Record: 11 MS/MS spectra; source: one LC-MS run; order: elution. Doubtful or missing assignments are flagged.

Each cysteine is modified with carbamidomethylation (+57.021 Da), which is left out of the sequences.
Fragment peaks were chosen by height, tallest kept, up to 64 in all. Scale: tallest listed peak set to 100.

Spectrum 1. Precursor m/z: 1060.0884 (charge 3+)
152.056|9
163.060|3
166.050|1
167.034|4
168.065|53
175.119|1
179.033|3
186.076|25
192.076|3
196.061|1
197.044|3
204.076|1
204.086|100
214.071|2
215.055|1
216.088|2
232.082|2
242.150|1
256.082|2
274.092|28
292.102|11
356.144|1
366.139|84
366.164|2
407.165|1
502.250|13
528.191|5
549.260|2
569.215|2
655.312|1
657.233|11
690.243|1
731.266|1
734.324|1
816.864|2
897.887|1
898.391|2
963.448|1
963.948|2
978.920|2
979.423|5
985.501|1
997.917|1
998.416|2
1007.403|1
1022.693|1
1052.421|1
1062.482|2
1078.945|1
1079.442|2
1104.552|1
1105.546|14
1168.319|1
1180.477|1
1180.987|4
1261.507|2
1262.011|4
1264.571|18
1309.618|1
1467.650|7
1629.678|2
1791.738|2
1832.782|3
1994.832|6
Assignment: no reliable match
Observed mass: 3177.243 Da

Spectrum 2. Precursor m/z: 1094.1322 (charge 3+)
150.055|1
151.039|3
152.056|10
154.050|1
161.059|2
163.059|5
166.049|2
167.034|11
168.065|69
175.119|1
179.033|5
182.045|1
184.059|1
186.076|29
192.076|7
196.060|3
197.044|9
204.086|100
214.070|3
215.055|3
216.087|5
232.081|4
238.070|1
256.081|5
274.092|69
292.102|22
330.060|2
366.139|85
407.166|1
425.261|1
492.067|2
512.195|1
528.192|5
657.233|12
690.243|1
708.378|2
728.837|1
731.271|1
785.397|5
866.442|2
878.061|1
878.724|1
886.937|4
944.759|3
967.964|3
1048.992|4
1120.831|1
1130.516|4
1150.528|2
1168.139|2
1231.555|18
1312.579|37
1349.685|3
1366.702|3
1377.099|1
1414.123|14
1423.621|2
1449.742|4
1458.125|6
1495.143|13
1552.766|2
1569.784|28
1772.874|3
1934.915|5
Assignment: VVNSTTGPGEHLR, glycosylated (about 1914 Da of glycan, composition uncertain)
Certainty: 90%
Observed mass: 3279.375 Da
Matched peaks:
150.055|1 = unknown
151.039|3 = unknown
152.056|10 = unknown
154.050|1 = unknown
161.059|2 = unknown
163.059|5 = unknown
166.049|2 = unknown
167.034|11 = unknown
168.065|69 = oxonium HexNAc-2H2O
175.119|1 = y1
179.033|5 = unknown
182.045|1 = unknown
184.059|1 = unknown
186.076|29 = oxonium HexNAc-H2O
192.076|7 = unknown
196.060|3 = unknown
197.044|9 = unknown
204.086|100 = oxonium HexNAc
214.070|3 = unknown
215.055|3 = unknown
216.087|5 = unknown
232.081|4 = unknown
238.070|1 = unknown
256.081|5 = unknown
274.092|69 = oxonium NeuAc-H2O
292.102|22 = oxonium NeuAc
330.060|2 = unknown
366.139|85 = oxonium HexHexNAc
407.166|1 = unknown
425.261|1 = y3
492.067|2 = unknown
512.195|1 = unknown
528.192|5 = oxonium Hex2HexNAc
657.233|12 = oxonium HexHexNAcNeuAc
690.243|1 = unknown
708.378|2 = y6
728.837|1 = unknown
731.271|1 = unknown
785.397|5 = Y1 2+
866.442|2 = y8
878.061|1 = unknown
878.724|1 = unknown
886.937|4 = Y2 2+
944.759|3 = unknown
967.964|3 = Y3 2+
1048.992|4 = Y4 2+
1120.831|1 = unknown
1130.516|4 = unknown
1150.528|2 = unknown
1168.139|2 = unknown
1231.555|18 = unknown
1312.579|37 = unknown
1349.685|3 = unknown
1366.702|3 = Y0
1377.099|1 = unknown
1414.123|14 = unknown
1423.621|2 = unknown
1449.742|4 = unknown
1458.125|6 = unknown
1495.143|13 = unknown
1552.766|2 = unknown
1569.784|28 = Y1
1772.874|3 = Y2
1934.915|5 = Y3

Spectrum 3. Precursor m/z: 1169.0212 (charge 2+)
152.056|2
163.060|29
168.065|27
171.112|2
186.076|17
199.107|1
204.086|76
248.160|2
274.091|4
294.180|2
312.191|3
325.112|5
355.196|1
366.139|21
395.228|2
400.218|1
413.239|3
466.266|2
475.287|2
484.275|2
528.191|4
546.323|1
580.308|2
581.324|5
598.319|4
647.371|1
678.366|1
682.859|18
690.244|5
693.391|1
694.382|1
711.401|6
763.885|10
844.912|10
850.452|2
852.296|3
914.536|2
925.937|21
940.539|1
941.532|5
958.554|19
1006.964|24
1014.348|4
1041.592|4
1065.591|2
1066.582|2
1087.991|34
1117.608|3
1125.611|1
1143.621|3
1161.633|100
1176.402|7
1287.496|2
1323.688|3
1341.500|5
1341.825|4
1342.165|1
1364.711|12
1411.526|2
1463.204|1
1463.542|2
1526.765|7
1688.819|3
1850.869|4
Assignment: TPLTANITK carrying about 1378 Da of N-glycan of unsettled composition
Certainty: 90%
Observed mass: 2336.028 Da
Matched peaks:
152.056|2 = unknown
163.060|29 = unknown
168.065|27 = oxonium HexNAc-2H2O
171.112|2 = a2
186.076|17 = oxonium HexNAc-H2O
199.107|1 = b2
204.086|76 = oxonium HexNAc
248.160|2 = y2
274.091|4 = unknown
294.180|2 = b3-H2O
312.191|3 = b3
325.112|5 = unknown
355.196|1 = unknown
366.139|21 = oxonium HexHexNAc
395.228|2 = b4-H2O
400.218|1 = int(LTAN)
413.239|3 = b4
466.266|2 = b5-H2O
475.287|2 = y4
484.275|2 = b5
528.191|4 = oxonium Hex2HexNAc
546.323|1 = y5
580.308|2 = b6-H2O
581.324|5 = Y1 2+
598.319|4 = b6
647.371|1 = y6
678.366|1 = unknown
682.859|18 = Y2 2+
690.244|5 = unknown
693.391|1 = b7-H2O
694.382|1 = b7-NH3
711.401|6 = b7
763.885|10 = Y3 2+
844.912|10 = Y4 2+
850.452|2 = unknown
852.296|3 = unknown
914.536|2 = unknown
925.937|21 = Y5 2+
940.539|1 = unknown
941.532|5 = unknown
958.554|19 = Y0
1006.964|24 = unknown
1014.348|4 = unknown
1041.592|4 = unknown
1065.591|2 = unknown
1066.582|2 = unknown
1087.991|34 = unknown
1117.608|3 = unknown
1125.611|1 = unknown
1143.621|3 = unknown
1161.633|100 = Y1
1176.402|7 = unknown
1287.496|2 = unknown
1323.688|3 = unknown
1341.500|5 = unknown
1341.825|4 = unknown
1342.165|1 = unknown
1364.711|12 = Y2
1411.526|2 = unknown
1463.204|1 = unknown
1463.542|2 = unknown
1526.765|7 = Y3
1688.819|3 = Y4
1850.869|4 = Y5

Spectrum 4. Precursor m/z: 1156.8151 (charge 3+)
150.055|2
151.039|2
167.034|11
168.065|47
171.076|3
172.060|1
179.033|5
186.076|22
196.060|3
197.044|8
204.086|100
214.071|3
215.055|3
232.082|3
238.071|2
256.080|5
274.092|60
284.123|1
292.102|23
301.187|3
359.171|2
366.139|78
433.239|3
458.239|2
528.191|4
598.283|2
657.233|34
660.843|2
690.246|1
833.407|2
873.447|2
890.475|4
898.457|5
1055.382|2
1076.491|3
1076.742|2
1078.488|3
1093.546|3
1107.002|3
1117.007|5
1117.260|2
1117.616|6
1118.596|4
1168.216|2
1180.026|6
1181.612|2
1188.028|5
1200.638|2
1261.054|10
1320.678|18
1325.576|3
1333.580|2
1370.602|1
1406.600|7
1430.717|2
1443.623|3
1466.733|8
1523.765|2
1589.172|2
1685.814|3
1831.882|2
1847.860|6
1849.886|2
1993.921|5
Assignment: VQPFN(HexNAc4Hex5Fuc1NeuAc2)VTQGK
Certainty: 90%
Molecular formula: C140H226N20O80
Precursor error: +0.1 ppm
Observed mass: 3467.423 Da
Residues the ladder does not order: V1-Q2, P3-V6, T7-K10
Matched peaks:
150.055|2 = unknown
151.039|2 = unknown
167.034|11 = unknown
168.065|47 = oxonium HexNAc-2H2O
171.076|3 = unknown
172.060|1 = unknown
179.033|5 = unknown
186.076|22 = oxonium HexNAc-H2O
196.060|3 = unknown
197.044|8 = unknown
204.086|100 = oxonium HexNAc
214.071|3 = unknown
215.055|3 = unknown
232.082|3 = unknown
238.071|2 = unknown
256.080|5 = unknown
274.092|60 = oxonium NeuAc-H2O
284.123|1 = unknown
292.102|23 = oxonium NeuAc
301.187|3 = unknown
359.171|2 = int(PFN)
366.139|78 = oxonium HexHexNAc
433.239|3 = y4
458.239|2 = int(PFNV)
528.191|4 = oxonium Hex2HexNAc
598.283|2 = unknown
657.233|34 = oxonium HexHexNAcNeuAc
660.843|2 = Y1 2+
690.246|1 = unknown
833.407|2 = unknown
873.447|2 = y8-NH3
890.475|4 = y8
898.457|5 = unknown
1055.382|2 = unknown
1076.491|3 = unknown
1076.742|2 = unknown
1078.488|3 = unknown
1093.546|3 = unknown
1107.002|3 = unknown
1117.007|5 = unknown
1117.260|2 = unknown
1117.616|6 = Y0
1118.596|4 = unknown
1168.216|2 = unknown
1180.026|6 = unknown
1181.612|2 = unknown
1188.028|5 = unknown
1200.638|2 = unknown
1261.054|10 = unknown
1320.678|18 = Y1
1325.576|3 = unknown
1333.580|2 = unknown
1370.602|1 = unknown
1406.600|7 = unknown
1430.717|2 = unknown
1443.623|3 = unknown
1466.733|8 = Y1+Fuc
1523.765|2 = Y2
1589.172|2 = unknown
1685.814|3 = Y3
1831.882|2 = unknown
1847.860|6 = Y4
1849.886|2 = unknown
1993.921|5 = unknown

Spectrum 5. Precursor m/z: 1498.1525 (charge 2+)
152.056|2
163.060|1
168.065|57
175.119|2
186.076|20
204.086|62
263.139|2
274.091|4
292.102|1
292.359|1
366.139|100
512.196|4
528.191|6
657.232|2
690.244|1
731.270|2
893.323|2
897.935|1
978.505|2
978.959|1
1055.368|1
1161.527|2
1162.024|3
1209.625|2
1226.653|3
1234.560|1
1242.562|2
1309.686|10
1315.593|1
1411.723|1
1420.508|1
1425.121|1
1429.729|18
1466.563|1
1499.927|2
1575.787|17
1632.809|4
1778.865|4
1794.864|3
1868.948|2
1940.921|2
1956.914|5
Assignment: VYVYALNQTR plus an N-glycan near 1769 Da; its composition is open
Certainty: 90%
Observed mass: 2994.290 Da
Matched peaks:
152.056|2 = unknown
163.060|1 = unknown
168.065|57 = oxonium HexNAc-2H2O
175.119|2 = y1
186.076|20 = oxonium HexNAc-H2O
204.086|62 = oxonium HexNAc
263.139|2 = b2
274.091|4 = unknown
292.102|1 = unknown
292.359|1 = unknown
366.139|100 = oxonium HexHexNAc
512.196|4 = oxonium HexHexNAcFuc
528.191|6 = oxonium Hex2HexNAc
657.232|2 = unknown
690.244|1 = unknown
731.270|2 = unknown
893.323|2 = unknown
897.935|1 = Y3 2+
978.505|2 = unknown
978.959|1 = Y4 2+
1055.368|1 = unknown
1161.527|2 = unknown
1162.024|3 = unknown
1209.625|2 = unknown
1226.653|3 = Y0
1234.560|1 = unknown
1242.562|2 = unknown
1309.686|10 = unknown
1315.593|1 = unknown
1411.723|1 = unknown
1420.508|1 = unknown
1425.121|1 = unknown
1429.729|18 = Y1
1466.563|1 = unknown
1499.927|2 = unknown
1575.787|17 = Y1+Fuc
1632.809|4 = Y2
1778.865|4 = Y2+Fuc
1794.864|3 = Y3
1868.948|2 = unknown
1940.921|2 = unknown
1956.914|5 = Y4

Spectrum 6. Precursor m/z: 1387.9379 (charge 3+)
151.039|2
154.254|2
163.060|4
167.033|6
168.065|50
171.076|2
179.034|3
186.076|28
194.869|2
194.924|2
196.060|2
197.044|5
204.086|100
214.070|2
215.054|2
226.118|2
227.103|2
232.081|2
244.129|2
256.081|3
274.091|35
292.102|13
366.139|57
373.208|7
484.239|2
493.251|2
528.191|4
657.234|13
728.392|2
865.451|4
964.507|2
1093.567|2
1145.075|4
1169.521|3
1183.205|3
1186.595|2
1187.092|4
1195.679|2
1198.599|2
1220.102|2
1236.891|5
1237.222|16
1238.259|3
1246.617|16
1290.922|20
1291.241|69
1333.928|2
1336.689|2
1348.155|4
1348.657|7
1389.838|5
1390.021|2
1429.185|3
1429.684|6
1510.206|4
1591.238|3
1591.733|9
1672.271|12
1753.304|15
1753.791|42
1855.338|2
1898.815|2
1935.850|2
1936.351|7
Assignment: IFDKN(HexNAc3Hex6NeuAc1)STFGSVEVHNLQPEK
Certainty: 90%
Molecular formula: C173H273N31O86
Precursor error: -0.6 ppm
Observed mass: 4160.792 Da
Residues the ladder does not order: I1-F8, G9-V11, N15-Q17, P18-K20
Matched peaks:
151.039|2 = unknown
154.254|2 = unknown
163.060|4 = unknown
167.033|6 = unknown
168.065|50 = oxonium HexNAc-2H2O
171.076|2 = unknown
179.034|3 = unknown
186.076|28 = oxonium HexNAc-H2O
194.869|2 = unknown
194.924|2 = unknown
196.060|2 = unknown
197.044|5 = unknown
204.086|100 = oxonium HexNAc
214.070|2 = unknown
215.054|2 = unknown
226.118|2 = int(QP)
227.103|2 = int(PE)
232.081|2 = unknown
244.129|2 = b4-NH3 2+
256.081|3 = unknown
274.091|35 = oxonium NeuAc-H2O
292.102|13 = oxonium NeuAc
366.139|57 = oxonium HexHexNAc
373.208|7 = y3
484.239|2 = y4-NH3
493.251|2 = int(HNLQ)
528.191|4 = oxonium Hex2HexNAc
657.234|13 = oxonium HexHexNAcNeuAc
728.392|2 = y6
865.451|4 = y7
964.507|2 = y8
1093.567|2 = y9
1145.075|4 = Y0 2+
1169.521|3 = unknown
1183.205|3 = unknown
1186.595|2 = unknown
1187.092|4 = unknown
1195.679|2 = unknown
1198.599|2 = unknown
1220.102|2 = unknown
1236.891|5 = unknown
1237.222|16 = unknown
1238.259|3 = unknown
1246.617|16 = Y1 2+
1290.922|20 = unknown
1291.241|69 = unknown
1333.928|2 = unknown
1336.689|2 = y12
1348.155|4 = Y2 2+
1348.657|7 = Y2 2+ isotope
1389.838|5 = unknown
1390.021|2 = unknown
1429.185|3 = Y3 2+
1429.684|6 = Y3 2+ isotope
1510.206|4 = Y4 2+
1591.238|3 = Y5 2+
1591.733|9 = Y5 2+ isotope
1672.271|12 = unknown
1753.304|15 = unknown
1753.791|42 = unknown
1855.338|2 = unknown
1898.815|2 = unknown
1935.850|2 = unknown
1936.351|7 = unknown

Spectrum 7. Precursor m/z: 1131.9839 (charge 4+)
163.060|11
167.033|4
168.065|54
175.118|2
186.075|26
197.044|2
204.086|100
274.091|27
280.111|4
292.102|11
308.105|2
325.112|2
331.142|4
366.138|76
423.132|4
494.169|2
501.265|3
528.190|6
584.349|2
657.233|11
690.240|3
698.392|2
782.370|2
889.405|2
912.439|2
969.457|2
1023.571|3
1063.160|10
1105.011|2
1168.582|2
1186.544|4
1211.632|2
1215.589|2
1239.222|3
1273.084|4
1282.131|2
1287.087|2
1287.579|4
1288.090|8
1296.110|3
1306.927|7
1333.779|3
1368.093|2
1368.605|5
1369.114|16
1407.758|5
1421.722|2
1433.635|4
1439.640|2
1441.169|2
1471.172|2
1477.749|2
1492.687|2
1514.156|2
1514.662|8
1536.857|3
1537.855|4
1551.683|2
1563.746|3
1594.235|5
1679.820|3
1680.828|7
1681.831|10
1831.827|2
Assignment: CFDAMEVDALNSSHPVSTPVENPAQIR, glycosylated (about 1541 Da of glycan, composition uncertain)
Certainty: 90%
Observed mass: 4523.906 Da
Matched peaks:
163.060|11 = unknown
167.033|4 = unknown
168.065|54 = oxonium HexNAc-2H2O
175.118|2 = y1
186.075|26 = oxonium HexNAc-H2O
197.044|2 = unknown
204.086|100 = oxonium HexNAc
274.091|27 = unknown
280.111|4 = a2
292.102|11 = unknown
308.105|2 = b2
325.112|2 = unknown
331.142|4 = unknown
366.138|76 = oxonium HexHexNAc
423.132|4 = b3
494.169|2 = b4
501.265|3 = unknown
528.190|6 = oxonium Hex2HexNAc
584.349|2 = y5
657.233|11 = unknown
690.240|3 = unknown
698.392|2 = y6
782.370|2 = unknown
889.405|2 = unknown
912.439|2 = unknown
969.457|2 = unknown
1023.571|3 = unknown
1063.160|10 = Y1 3+
1105.011|2 = unknown
1168.582|2 = unknown
1186.544|4 = unknown
1211.632|2 = y11
1215.589|2 = unknown
1239.222|3 = unknown
1273.084|4 = unknown
1282.131|2 = unknown
1287.087|2 = unknown
1287.579|4 = unknown
1288.090|8 = unknown
1296.110|3 = unknown
1306.927|7 = unknown
1333.779|3 = unknown
1368.093|2 = unknown
1368.605|5 = unknown
1369.114|16 = unknown
1407.758|5 = y13
1421.722|2 = unknown
1433.635|4 = unknown
1439.640|2 = unknown
1441.169|2 = unknown
1471.172|2 = unknown
1477.749|2 = unknown
1492.687|2 = Y0 2+
1514.156|2 = unknown
1514.662|8 = unknown
1536.857|3 = unknown
1537.855|4 = unknown
1551.683|2 = unknown
1563.746|3 = unknown
1594.235|5 = Y1 2+
1679.820|3 = unknown
1680.828|7 = unknown
1681.831|10 = unknown
1831.827|2 = unknown

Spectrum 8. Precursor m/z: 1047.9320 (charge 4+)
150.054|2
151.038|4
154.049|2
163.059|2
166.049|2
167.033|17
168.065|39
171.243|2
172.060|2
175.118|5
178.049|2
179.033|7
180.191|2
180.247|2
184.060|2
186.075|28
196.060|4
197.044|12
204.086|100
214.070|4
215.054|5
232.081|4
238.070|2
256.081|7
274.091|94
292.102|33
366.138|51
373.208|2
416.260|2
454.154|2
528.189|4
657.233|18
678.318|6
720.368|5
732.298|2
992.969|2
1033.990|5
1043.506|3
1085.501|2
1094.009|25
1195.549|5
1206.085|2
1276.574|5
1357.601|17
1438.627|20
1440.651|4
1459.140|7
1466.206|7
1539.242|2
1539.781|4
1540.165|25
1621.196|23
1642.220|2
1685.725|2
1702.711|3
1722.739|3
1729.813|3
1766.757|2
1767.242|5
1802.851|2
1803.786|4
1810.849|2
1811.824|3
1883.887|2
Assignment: no peptide assigned
Observed mass: 4187.699 Da

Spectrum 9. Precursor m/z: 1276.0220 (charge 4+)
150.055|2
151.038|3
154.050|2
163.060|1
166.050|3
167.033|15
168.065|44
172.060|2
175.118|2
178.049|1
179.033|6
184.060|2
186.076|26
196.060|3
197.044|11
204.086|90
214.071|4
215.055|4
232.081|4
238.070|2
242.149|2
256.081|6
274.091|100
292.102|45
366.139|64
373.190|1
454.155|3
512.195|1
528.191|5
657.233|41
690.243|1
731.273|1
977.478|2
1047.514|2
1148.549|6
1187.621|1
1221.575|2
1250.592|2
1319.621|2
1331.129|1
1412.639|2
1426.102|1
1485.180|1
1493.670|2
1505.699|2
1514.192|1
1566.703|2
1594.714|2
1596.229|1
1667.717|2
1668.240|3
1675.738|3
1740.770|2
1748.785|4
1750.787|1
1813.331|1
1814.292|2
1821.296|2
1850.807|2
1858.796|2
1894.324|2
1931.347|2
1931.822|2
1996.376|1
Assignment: IQMLSFAGEPLPQN(HexNAc5Hex6Fuc1NeuAc3)SSM(ox)AR via the M+1 peak
Certainty: 90%
Molecular formula: C204H331N33O112S2
Observed mass: 5100.059 Da (M+1 peak)
Residues the ladder does not order: I1-Q2, L4-E9, P10-L11, P12-A18
Matched peaks:
150.055|2 = unknown
151.038|3 = unknown
154.050|2 = unknown
163.060|1 = unknown
166.050|3 = unknown
167.033|15 = unknown
168.065|44 = oxonium HexNAc-2H2O
172.060|2 = unknown
175.118|2 = y1
178.049|1 = unknown
179.033|6 = unknown
184.060|2 = unknown
186.076|26 = oxonium HexNAc-H2O
196.060|3 = unknown
197.044|11 = unknown
204.086|90 = oxonium HexNAc
214.071|4 = unknown
215.055|4 = unknown
232.081|4 = unknown
238.070|2 = unknown
242.149|2 = b2
256.081|6 = unknown
274.091|100 = oxonium NeuAc-H2O
292.102|45 = oxonium NeuAc
366.139|64 = oxonium HexHexNAc
373.190|1 = b3
454.155|3 = unknown
512.195|1 = oxonium HexHexNAcFuc
528.191|5 = oxonium Hex2HexNAc
657.233|41 = oxonium HexHexNAcNeuAc
690.243|1 = unknown
731.273|1 = unknown
977.478|2 = b9
1047.514|2 = unknown
1148.549|6 = Y1 2+
1187.621|1 = b11
1221.575|2 = Y1+Fuc 2+
1250.592|2 = unknown
1319.621|2 = unknown
1331.129|1 = Y3 2+
1412.639|2 = unknown
1426.102|1 = unknown
1485.180|1 = unknown
1493.670|2 = unknown
1505.699|2 = unknown
1514.192|1 = unknown
1566.703|2 = unknown
1594.714|2 = unknown
1596.229|1 = unknown
1667.717|2 = unknown
1668.240|3 = unknown
1675.738|3 = unknown
1740.770|2 = unknown
1748.785|4 = unknown
1750.787|1 = unknown
1813.331|1 = unknown
1814.292|2 = unknown
1821.296|2 = unknown
1850.807|2 = unknown
1858.796|2 = unknown
1894.324|2 = unknown
1931.347|2 = unknown
1931.822|2 = unknown
1996.376|1 = unknown

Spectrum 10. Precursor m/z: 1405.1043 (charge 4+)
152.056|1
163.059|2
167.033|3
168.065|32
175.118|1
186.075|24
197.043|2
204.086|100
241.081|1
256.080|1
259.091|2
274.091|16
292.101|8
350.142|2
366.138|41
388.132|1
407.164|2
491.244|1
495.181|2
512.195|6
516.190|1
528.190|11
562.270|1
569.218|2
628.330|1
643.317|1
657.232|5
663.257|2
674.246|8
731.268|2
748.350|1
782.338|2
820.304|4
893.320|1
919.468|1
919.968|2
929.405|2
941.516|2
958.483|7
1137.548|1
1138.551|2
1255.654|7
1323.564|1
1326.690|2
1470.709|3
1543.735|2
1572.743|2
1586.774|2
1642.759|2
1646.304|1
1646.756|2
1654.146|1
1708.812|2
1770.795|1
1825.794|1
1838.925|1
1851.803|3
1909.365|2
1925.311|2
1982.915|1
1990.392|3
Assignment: NPNNDQVFPN(HexNAc5Hex7Fuc1NeuAc2)GTLAPSIPIWGGSWR via the M+2 peak
Certainty: 90%
Molecular formula: C234H360N42O116
Observed mass: 5616.388 Da (M+2 peak)
Residues the ladder does not order: N1-V7, P9-L13, P15-I17, P18-I19, G21-W24
Matched peaks:
152.056|1 = unknown
163.059|2 = unknown
167.033|3 = unknown
168.065|32 = oxonium HexNAc-2H2O
175.118|1 = y1
186.075|24 = oxonium HexNAc-H2O
197.043|2 = unknown
204.086|100 = oxonium HexNAc
241.081|1 = unknown
256.080|1 = unknown
259.091|2 = unknown
274.091|16 = oxonium NeuAc-H2O
292.101|8 = oxonium NeuAc
350.142|2 = unknown
366.138|41 = oxonium HexHexNAc
388.132|1 = unknown
407.164|2 = unknown
491.244|1 = unknown
495.181|2 = unknown
512.195|6 = oxonium HexHexNAcFuc
516.190|1 = unknown
528.190|11 = oxonium Hex2HexNAc
562.270|1 = y5
569.218|2 = unknown
628.330|1 = y11 2+
643.317|1 = unknown
657.232|5 = oxonium HexHexNAcNeuAc
663.257|2 = unknown
674.246|8 = unknown
731.268|2 = unknown
748.350|1 = y6
782.338|2 = b7
820.304|4 = unknown
893.320|1 = unknown
919.468|1 = unknown
919.968|2 = unknown
929.405|2 = b8
941.516|2 = unknown
958.483|7 = y8
1137.548|1 = unknown
1138.551|2 = unknown
1255.654|7 = y11
1323.564|1 = unknown
1326.690|2 = y12
1470.709|3 = Y1 2+
1543.735|2 = Y1+Fuc 2+
1572.743|2 = unknown
1586.774|2 = unknown
1642.759|2 = unknown
1646.304|1 = unknown
1646.756|2 = unknown
1654.146|1 = unknown
1708.812|2 = unknown
1770.795|1 = unknown
1825.794|1 = unknown
1838.925|1 = unknown
1851.803|3 = unknown
1909.365|2 = unknown
1925.311|2 = unknown
1982.915|1 = unknown
1990.392|3 = unknown

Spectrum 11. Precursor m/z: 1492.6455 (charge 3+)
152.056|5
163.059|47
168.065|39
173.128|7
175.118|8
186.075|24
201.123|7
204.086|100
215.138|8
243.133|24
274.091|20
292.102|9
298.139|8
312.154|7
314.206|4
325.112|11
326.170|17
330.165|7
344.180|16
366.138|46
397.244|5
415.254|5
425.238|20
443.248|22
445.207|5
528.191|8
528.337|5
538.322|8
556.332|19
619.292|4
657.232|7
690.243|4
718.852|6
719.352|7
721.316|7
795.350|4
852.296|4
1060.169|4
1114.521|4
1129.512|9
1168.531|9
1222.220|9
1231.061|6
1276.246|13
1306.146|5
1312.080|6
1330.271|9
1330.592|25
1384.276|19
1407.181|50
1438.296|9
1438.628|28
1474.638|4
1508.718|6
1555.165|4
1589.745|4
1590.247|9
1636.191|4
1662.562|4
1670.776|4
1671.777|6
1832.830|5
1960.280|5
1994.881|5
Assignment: IETVLPAEFFEVLSSSQNGSYHR plus an N-glycan near 1865 Da; its composition is open, taking the precursor as the M+1 isotope peak
Certainty: 90%
Observed mass: 4474.915 Da
Matched peaks:
152.056|5 = unknown
163.059|47 = unknown
168.065|39 = oxonium HexNAc-2H2O
173.128|7 = int(TV-CO)
175.118|8 = y1
186.075|24 = oxonium HexNAc-H2O
201.123|7 = int(TV)
204.086|100 = oxonium HexNAc
215.138|8 = a2
243.133|24 = b2
274.091|20 = unknown
292.102|9 = unknown
298.139|8 = int(PAE)
312.154|7 = int(ETV-H2O)
314.206|4 = int(TVL)
325.112|11 = unknown
326.170|17 = b3-H2O
330.165|7 = int(ETV)
344.180|16 = b3
366.138|46 = oxonium HexHexNAc
397.244|5 = unknown
415.254|5 = a4
425.238|20 = b4-H2O
443.248|22 = b4
445.207|5 = int(PAEF)
528.191|8 = oxonium Hex2HexNAc
528.337|5 = a5
538.322|8 = b5-H2O
556.332|19 = b5
619.292|4 = y5
657.232|7 = unknown
690.243|4 = unknown
718.852|6 = unknown
719.352|7 = unknown
721.316|7 = int(PAEFFE)
795.350|4 = unknown
852.296|4 = unknown
1060.169|4 = Y3 3+
1114.521|4 = unknown
1129.512|9 = unknown
1168.531|9 = unknown
1222.220|9 = unknown
1231.061|6 = unknown
1276.246|13 = unknown
1306.146|5 = unknown
1312.080|6 = unknown
1330.271|9 = unknown
1330.592|25 = unknown
1384.276|19 = unknown
1407.181|50 = Y1 2+
1438.296|9 = unknown
1438.628|28 = unknown
1474.638|4 = unknown
1508.718|6 = Y2 2+
1555.165|4 = unknown
1589.745|4 = Y3 2+
1590.247|9 = Y3 2+ isotope
1636.191|4 = unknown
1662.562|4 = unknown
1670.776|4 = Y4 2+
1671.777|6 = unknown
1832.830|5 = unknown
1960.280|5 = unknown
1994.881|5 = unknown

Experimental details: The proteins underwent trypsin digestion. Frag. method: HCD.